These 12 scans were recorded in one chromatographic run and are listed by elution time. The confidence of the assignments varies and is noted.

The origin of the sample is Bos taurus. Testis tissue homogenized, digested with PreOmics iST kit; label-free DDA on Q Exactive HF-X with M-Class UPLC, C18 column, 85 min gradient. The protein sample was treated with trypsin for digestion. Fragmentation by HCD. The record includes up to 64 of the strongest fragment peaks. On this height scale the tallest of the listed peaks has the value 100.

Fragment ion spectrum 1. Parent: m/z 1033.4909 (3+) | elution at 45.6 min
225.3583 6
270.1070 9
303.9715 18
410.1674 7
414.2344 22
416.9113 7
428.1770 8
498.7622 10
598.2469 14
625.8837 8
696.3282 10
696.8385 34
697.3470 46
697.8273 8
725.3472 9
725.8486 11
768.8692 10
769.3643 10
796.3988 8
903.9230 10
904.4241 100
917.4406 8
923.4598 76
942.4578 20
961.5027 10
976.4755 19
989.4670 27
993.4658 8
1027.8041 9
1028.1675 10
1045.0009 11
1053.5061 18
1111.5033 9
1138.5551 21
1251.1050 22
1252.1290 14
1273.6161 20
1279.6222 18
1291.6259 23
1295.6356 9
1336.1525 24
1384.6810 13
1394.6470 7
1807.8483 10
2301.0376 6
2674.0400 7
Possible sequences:
  GDTGPP(ox)GPQGLQGLP(ox)GTSGPP(ox)GENGKPGEP(ox)GPK (0.35)
Fragment annotation:
m/z 904.4241: y19++
m/z 697.3470: y7
m/z 696.8385: y14++
m/z 989.4670: y21++
m/z 1336.1525: y28++
m/z 1291.6259: b14
m/z 414.2344: y4
m/z 1251.1050: y26++
m/z 1138.5551: y24++
m/z 942.4578: y30+++
m/z 1273.6161: b14-H2O
m/z 1279.6222: y27++
m/z 1053.5061: y22++
m/z 598.2469: b7
m/z 1384.6810: y29++
m/z 725.8486: y15++ isotope
m/z 1045.0009: y22-NH3++
m/z 498.7622: y10++
m/z 769.3643: y16++ isotope
m/z 768.8692: y16++
m/z 1807.8483: y19
m/z 725.3472: y15++
m/z 1295.6356: y13
m/z 1027.8041: precursor-NH3+++
m/z 428.1770: b5
m/z 993.4658: b11
m/z 410.1674: b5-H2O

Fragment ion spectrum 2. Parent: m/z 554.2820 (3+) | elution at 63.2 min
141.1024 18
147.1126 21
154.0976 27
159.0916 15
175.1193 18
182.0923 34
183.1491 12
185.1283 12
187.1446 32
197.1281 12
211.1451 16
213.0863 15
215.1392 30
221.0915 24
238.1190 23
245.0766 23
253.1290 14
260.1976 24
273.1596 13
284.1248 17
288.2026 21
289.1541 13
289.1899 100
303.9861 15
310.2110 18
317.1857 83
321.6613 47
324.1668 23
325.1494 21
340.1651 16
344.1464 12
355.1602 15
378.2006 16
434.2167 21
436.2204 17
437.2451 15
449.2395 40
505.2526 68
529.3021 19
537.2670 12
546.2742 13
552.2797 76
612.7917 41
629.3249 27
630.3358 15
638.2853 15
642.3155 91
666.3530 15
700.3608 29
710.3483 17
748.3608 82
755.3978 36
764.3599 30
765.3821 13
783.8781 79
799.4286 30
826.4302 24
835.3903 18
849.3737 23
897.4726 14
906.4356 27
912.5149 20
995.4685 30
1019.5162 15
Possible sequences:
  QAAAIDPD(-h2o)AALHAVC(cam)R (0.80)
Fragment annotation:
m/z 642.3155: y5
m/z 552.2797: b6-H2O
m/z 505.2526: y4
m/z 321.6613: y5++
m/z 449.2395: y8++
m/z 755.3978: y6
m/z 182.0923: b2-H2O
m/z 764.3599: b8
m/z 906.4356: b10
m/z 826.4302: y7
m/z 324.1668: b4-H2O
m/z 325.1494: b4-NH3
m/z 434.2167: y3
m/z 835.3903: b9
m/z 175.1193: y1
m/z 378.2006: y6++
m/z 1019.5162: b11
m/z 437.2451: b5-H2O
m/z 253.1290: y4++
m/z 897.4726: y8
m/z 546.2742: y10++
m/z 537.2670: y10-H2O++

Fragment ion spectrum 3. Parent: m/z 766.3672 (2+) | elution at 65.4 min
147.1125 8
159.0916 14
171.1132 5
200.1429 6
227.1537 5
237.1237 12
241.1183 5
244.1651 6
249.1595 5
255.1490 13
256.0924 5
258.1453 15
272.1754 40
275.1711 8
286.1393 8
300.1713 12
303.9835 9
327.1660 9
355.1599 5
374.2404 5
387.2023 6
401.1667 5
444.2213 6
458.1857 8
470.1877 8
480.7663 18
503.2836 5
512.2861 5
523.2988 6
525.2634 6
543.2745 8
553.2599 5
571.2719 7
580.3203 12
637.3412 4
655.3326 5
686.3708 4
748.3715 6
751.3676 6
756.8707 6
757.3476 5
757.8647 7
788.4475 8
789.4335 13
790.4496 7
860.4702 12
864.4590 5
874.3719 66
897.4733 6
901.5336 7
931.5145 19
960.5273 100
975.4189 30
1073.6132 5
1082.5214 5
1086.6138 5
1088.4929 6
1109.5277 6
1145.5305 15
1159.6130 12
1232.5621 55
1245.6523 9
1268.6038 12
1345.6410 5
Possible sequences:
  WLSGLTPEQ(deam)SC(cam)PR (0.90)
Fragment annotation:
m/z 874.3719: y7
m/z 1232.5621: y11
m/z 272.1754: y2
m/z 975.4189: y8
m/z 258.1453: int. LSG
m/z 1145.5305: y10
m/z 159.0916: imm. W
m/z 255.1490: y2-NH3
m/z 300.1713: b2
m/z 757.8647: precursor-NH3++
m/z 1088.4929: y9
m/z 387.2023: b3
m/z 444.2213: b4
m/z 1082.5214: b10-H2O
m/z 1345.6410: y12
m/z 757.3476: precursor-H2O++

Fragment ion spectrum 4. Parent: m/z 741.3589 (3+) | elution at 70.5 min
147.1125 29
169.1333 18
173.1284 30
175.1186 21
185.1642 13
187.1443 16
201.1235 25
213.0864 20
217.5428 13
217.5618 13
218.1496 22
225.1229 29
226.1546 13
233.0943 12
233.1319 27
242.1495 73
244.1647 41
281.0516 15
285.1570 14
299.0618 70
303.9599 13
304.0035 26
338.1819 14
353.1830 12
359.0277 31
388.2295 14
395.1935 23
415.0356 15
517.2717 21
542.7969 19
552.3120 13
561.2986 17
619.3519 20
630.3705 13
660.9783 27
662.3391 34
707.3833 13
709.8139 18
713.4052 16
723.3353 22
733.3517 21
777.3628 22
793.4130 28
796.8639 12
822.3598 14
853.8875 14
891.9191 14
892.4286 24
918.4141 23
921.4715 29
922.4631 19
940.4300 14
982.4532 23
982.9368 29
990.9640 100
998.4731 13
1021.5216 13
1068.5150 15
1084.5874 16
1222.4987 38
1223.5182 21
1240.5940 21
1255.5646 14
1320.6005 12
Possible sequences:
  LQPTWNDLADKYN(deam)SLEDAK (0.90)
Fragment annotation:
m/z 990.9640: y17++
m/z 242.1495: b2
m/z 662.3391: y6
m/z 147.1125: y1
m/z 225.1229: b2-NH3
m/z 660.9783: y17+++
m/z 201.1235: y2-NH3
m/z 892.4286: y15++ isotope
m/z 982.4532: y17-NH3++
m/z 723.3353: b6-NH3
m/z 218.1496: y2
m/z 777.3628: y7
m/z 1068.5150: y9
m/z 891.9191: y15++
m/z 940.4300: y8
m/z 1021.5216: b9-H2O

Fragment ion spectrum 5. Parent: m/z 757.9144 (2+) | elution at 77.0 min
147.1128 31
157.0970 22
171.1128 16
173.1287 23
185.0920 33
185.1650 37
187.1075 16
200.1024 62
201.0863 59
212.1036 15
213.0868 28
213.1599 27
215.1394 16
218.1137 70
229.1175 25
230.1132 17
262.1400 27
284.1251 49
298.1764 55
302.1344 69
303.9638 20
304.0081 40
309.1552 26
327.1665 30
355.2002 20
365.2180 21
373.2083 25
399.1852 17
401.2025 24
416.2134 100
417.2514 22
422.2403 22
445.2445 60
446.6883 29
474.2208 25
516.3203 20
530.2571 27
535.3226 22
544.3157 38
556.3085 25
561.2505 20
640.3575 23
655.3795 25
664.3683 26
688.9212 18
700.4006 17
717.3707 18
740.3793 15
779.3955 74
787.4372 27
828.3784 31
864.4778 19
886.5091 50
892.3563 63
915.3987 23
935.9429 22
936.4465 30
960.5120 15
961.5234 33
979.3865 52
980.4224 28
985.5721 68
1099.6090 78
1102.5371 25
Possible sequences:
  SPLFVGK(cm)VVNPTQA (0.70)
Fragment annotation:
m/z 416.2134: y4
m/z 1099.6090: b10
m/z 218.1137: y2
m/z 302.1344: y3-NH3
m/z 985.5721: b9
m/z 200.1024: y2-H2O
m/z 445.2445: b4
m/z 201.0863: y2-NH3
m/z 298.1764: b3
m/z 886.5091: b8
m/z 544.3157: b5
m/z 185.0920: b2
m/z 327.1665: int. PTQ
m/z 787.4372: b7
m/z 530.2571: y5
m/z 309.1552: int. PTQ-H2O
m/z 640.3575: b12-H2O++
m/z 157.0970: a2
m/z 417.2514: a4
m/z 516.3203: a5
m/z 700.4006: int. PLFVGK(cm)
m/z 399.1852: y4-NH3

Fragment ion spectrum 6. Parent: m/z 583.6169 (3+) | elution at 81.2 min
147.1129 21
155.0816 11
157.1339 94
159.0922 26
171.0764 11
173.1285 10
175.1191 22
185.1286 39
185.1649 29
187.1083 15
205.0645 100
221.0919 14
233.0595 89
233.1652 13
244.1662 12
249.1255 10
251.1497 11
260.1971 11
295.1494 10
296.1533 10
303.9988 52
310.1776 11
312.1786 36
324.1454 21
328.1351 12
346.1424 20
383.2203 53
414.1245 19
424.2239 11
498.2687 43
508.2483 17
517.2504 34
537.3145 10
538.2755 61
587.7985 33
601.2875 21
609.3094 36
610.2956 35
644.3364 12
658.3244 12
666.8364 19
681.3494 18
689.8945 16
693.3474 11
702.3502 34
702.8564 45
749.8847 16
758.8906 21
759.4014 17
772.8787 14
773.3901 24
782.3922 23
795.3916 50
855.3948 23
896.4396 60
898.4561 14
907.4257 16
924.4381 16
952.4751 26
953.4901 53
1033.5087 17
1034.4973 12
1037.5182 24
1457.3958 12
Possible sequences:
  C(cam)ALALWHTWAPEHR with an M+1 precursor (0.90)
Fragment annotation:
m/z 538.2755: y4
m/z 896.4396: y7
m/z 795.3916: y6
m/z 702.8564: y11++ isotope
m/z 609.3094: y5
m/z 312.1786: y2
m/z 610.2956: y9++
m/z 517.2504: y8++
m/z 702.3502: y11++
m/z 159.0922: imm. W
m/z 175.1191: y1
m/z 758.8906: y12++
m/z 601.2875: y9-H2O++
m/z 666.8364: y10++
m/z 1033.5087: y8
m/z 508.2483: y8-H2O++
m/z 749.8847: y12-H2O++
m/z 658.3244: y10-NH3++
m/z 693.3474: y11-H2O++
m/z 296.1533: y5-H2O++
m/z 295.1494: y2-NH3

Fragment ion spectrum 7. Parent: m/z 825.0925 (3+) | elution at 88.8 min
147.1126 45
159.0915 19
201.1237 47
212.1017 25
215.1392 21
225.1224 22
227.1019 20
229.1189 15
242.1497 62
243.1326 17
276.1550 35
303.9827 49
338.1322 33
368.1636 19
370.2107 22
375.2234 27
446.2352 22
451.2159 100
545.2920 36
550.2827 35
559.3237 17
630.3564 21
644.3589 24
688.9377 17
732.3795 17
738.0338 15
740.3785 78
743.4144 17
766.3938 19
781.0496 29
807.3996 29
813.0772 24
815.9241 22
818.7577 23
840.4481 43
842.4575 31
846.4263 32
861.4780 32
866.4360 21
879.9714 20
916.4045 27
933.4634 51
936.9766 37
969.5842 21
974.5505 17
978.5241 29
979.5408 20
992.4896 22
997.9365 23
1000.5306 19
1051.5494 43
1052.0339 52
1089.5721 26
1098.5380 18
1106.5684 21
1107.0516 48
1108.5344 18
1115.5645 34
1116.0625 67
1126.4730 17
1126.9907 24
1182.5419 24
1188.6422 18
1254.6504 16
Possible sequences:
  LQQTQNQVDEVVDIMRVNVDK with an M+2 precursor (0.99)
Fragment annotation:
m/z 1116.0625: y19++ isotope
m/z 242.1497: b2
m/z 1107.0516: y19-NH3++
m/z 147.1126: y1
m/z 1051.5494: y18++
m/z 936.9766: y16++
m/z 545.2920: y9++
m/z 1115.5645: y19++
m/z 1089.5721: y9
m/z 644.3589: y11++
m/z 818.7577: precursor-NH3+++
m/z 815.9241: y14++
m/z 370.2107: b3
m/z 992.4896: y17-NH3++
m/z 225.1224: b2-NH3
m/z 1106.5684: y19-H2O++
m/z 879.9714: y15++
m/z 766.3938: y13++
m/z 1188.6422: y10
m/z 974.5505: y8

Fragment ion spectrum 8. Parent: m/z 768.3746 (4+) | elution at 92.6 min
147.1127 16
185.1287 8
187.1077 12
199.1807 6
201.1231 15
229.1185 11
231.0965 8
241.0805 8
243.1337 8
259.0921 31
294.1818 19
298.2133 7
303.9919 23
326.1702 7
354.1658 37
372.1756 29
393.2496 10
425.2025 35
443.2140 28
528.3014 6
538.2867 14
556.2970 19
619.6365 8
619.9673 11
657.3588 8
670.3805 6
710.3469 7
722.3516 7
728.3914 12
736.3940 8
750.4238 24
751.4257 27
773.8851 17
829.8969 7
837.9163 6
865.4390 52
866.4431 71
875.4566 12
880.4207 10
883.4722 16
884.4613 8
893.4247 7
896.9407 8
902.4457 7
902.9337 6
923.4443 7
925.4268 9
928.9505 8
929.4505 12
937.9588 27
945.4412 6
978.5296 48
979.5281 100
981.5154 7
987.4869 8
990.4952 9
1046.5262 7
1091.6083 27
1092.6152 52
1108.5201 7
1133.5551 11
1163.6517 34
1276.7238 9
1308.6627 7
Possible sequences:
  DVQNTFYDIVAEQGAMEHAQAVDYVKK with an M+1 precursor (0.90)
Fragment annotation:
m/z 937.9588: y17++
m/z 751.4257: y6
m/z 773.8851: y14++
m/z 147.1127: y1
m/z 929.4505: y17-NH3++
m/z 187.1077: a2
m/z 928.9505: y17-H2O++
m/z 987.4869: y18++
m/z 902.4457: y16++
m/z 893.4247: y16-H2O++
m/z 837.9163: y15++

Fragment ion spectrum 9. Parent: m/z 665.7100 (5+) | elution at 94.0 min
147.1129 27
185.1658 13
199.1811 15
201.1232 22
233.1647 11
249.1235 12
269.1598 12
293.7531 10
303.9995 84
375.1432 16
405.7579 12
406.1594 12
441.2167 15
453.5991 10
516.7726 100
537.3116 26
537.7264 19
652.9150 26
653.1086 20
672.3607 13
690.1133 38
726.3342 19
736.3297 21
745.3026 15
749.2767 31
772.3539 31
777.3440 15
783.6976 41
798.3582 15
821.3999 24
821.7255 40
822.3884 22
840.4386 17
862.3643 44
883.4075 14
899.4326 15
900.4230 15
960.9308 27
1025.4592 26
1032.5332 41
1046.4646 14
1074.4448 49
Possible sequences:
  M(ox)ADKDGDLIATKEEFTAFLHPEEYDYMK with an M+1 precursor (0.90)
Fragment annotation:
m/z 1074.4448: y8
m/z 862.3643: b8
m/z 783.6976: y19+++
m/z 749.2767: b7
m/z 147.1129: y1
m/z 821.3999: y20+++
m/z 736.3297: y11++
m/z 726.3342: y17+++
m/z 537.7264: y8++
m/z 375.1432: b7++
m/z 441.2167: y3
m/z 798.3582: b8-CH4SO
m/z 406.1594: int. EEF

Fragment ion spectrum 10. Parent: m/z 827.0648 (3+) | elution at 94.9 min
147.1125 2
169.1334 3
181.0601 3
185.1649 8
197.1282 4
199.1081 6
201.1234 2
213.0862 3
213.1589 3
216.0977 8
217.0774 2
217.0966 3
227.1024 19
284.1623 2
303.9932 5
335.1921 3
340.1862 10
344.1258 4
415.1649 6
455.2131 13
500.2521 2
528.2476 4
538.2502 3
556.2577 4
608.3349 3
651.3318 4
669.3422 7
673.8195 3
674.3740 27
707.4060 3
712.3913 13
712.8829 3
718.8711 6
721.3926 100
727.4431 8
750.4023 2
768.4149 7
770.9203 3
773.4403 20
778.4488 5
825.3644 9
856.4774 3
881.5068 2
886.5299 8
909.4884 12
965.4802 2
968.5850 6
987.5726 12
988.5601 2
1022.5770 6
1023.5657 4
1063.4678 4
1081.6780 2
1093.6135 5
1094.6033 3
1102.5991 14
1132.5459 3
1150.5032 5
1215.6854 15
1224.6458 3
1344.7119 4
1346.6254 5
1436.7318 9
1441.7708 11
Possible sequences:
  APPEDDSLPPIPVSPYEDEPWK with an M+1 precursor (0.60)
Fragment annotation:
m/z 825.3644: b8
m/z 1346.6254: y11
m/z 1150.5032: y9
m/z 1063.4678: y8
m/z 1132.5459: b11
m/z 673.8195: y11++
m/z 147.1125: y1

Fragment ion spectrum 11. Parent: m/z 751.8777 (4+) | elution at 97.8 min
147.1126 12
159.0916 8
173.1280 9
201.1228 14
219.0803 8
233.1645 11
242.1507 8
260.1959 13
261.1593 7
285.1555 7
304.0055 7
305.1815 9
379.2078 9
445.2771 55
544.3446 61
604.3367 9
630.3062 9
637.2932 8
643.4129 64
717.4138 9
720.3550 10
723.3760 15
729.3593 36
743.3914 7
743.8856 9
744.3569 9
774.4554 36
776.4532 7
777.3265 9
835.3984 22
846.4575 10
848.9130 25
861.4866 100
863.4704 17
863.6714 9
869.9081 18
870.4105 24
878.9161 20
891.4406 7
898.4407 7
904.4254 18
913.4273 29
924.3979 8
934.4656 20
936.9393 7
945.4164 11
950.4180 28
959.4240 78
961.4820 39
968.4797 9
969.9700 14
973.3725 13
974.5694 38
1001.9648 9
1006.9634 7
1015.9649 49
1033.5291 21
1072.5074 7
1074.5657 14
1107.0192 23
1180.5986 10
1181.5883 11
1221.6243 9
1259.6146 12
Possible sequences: unidentified

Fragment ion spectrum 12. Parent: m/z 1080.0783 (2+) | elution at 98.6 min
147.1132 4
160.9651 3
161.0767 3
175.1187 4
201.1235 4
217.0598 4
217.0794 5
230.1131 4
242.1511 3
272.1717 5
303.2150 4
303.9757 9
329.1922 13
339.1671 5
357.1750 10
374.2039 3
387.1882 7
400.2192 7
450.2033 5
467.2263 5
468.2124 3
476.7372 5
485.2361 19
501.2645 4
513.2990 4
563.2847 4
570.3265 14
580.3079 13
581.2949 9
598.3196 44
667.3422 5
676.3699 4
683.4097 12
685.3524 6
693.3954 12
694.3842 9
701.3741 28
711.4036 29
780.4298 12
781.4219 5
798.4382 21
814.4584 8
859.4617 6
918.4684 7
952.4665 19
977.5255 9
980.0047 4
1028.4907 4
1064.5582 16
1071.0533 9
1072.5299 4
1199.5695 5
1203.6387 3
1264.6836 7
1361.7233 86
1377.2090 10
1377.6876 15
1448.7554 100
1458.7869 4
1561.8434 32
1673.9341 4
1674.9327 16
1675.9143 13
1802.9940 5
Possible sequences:
  PTGTQLISPSLSYLPFGAGPR (0.99)
Fragment annotation:
m/z 1448.7554: y14
m/z 1361.7233: y13
m/z 598.3196: b6
m/z 1561.8434: y15
m/z 711.4036: b7
m/z 701.3741: y7
m/z 798.4382: b8
m/z 485.2361: b5
m/z 1064.5582: y10
m/z 1674.9327: y16
m/z 570.3265: a6
m/z 580.3079: b6-H2O
m/z 329.1922: y3
m/z 780.4298: b8-H2O
m/z 693.3954: b7-H2O
m/z 683.4097: a7
m/z 357.1750: b4
m/z 977.5255: y9
m/z 694.3842: b7-NH3
m/z 581.2949: b6-NH3
m/z 814.4584: y8
m/z 1264.6836: y12
m/z 400.2192: int. GTQL
m/z 467.2263: b5-H2O
m/z 272.1717: y2
m/z 339.1671: b4-H2O
m/z 1802.9940: y17
m/z 781.4219: y15++
m/z 175.1187: y1
m/z 1458.7869: b14
m/z 201.1235: int. IS
m/z 230.1131: int. TQ
m/z 242.1511: int. QL
m/z 468.2124: b5-NH3